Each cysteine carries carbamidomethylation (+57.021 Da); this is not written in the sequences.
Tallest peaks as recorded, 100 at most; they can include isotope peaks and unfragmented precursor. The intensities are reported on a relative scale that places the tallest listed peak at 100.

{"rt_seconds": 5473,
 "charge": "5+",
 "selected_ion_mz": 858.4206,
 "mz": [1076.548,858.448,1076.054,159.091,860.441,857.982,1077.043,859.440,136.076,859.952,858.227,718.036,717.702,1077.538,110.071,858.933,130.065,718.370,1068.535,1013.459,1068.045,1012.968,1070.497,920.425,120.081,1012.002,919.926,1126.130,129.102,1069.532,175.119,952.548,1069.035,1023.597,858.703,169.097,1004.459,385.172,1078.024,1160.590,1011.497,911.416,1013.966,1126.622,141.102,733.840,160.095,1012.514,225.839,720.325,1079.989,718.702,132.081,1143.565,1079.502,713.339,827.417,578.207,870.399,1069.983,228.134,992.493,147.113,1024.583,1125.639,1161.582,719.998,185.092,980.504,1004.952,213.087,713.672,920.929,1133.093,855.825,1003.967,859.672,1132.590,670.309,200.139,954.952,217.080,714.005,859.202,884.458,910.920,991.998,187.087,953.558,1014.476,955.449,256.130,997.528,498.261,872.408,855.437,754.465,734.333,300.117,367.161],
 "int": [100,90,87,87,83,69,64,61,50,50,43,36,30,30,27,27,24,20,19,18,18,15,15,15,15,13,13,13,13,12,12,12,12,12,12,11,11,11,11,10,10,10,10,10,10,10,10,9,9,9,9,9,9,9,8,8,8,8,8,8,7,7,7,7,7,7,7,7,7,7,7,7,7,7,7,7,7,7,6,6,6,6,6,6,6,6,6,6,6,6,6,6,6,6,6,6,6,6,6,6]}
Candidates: {"QVLLHWGYYPDSYDTWIPASEIEASVEDAPTPEKPRK": 0.99}
PTMs: none
Theoretical neutral mass: 4287.0801 Da
Mass error: -3.1 ppm
Matched intensity: 50%
Bond coverage: 12 of 36
Protein's organism: Homo sapiens
Stretches of unproven order: Q1-V2, L3-Y8, P10-T15, P18-A19, S20-I22, E23-D28, P30-T31, P32-R36
Matched peaks: 110.071 -> immonium H | 129.102 -> y1-H2O | 136.076 -> immonium Y | 141.102 -> PA-CO internal | 147.113 -> y1 | 159.091 -> immonium W | 160.095 -> immonium W iso1 | 169.097 -> PA internal | 185.092 -> PD-CO internal | 200.139 -> a2 | 213.087 -> PD internal | 217.080 -> DT internal | 228.134 -> b2 | 256.130 -> PAS internal | 300.117 -> PDS internal | 385.172 -> PASE internal | 578.207 -> PDSYD internal | 717.702 -> y20^3 | 718.036 -> y20^3 iso1 | 718.370 -> y20^3 iso2 | 718.702 -> y20^3 iso3 | 754.465 -> y6 | 827.417 -> y15^2 | 910.920 -> b15-H2O^2 | 911.416 -> b15-NH3^2 | 919.926 -> b15^2 | 920.425 -> b15^2 iso1 | 920.929 -> b15^2 iso2 | 952.548 -> y8 | 953.558 -> y8 iso1 | 980.504 -> b8-NH3 | 991.998 -> y18^2 | 992.493 -> y18^2 iso1 | 997.528 -> b8 | 1003.967 -> b16-H2O^2 | 1004.459 -> b16-NH3^2 | 1004.952 -> b16-NH3^2 iso1 | 1012.968 -> b16^2 | 1023.597 -> y9 | 1076.054 -> y20^2 | 1076.548 -> y20^2 iso1 | 1077.043 -> y20^2 iso2 | 1077.538 -> y20^2 iso3 | 1132.590 -> y21^2 | 1133.093 -> y21^2 iso1 | 1143.565 -> b9-NH3 | 1160.590 -> b9

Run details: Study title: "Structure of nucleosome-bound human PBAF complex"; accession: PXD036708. The sample analysed here came from Homo sapiens. The sample: strain: Expi293F; material: purified recombinant PBAF complex bound to acetylated nucleosome; treatment: DSS cross-linking with ADP-BeF3. Peptides were generated by digestion with trypsin. Instrument = Q Exactive; fragmentation = HCD.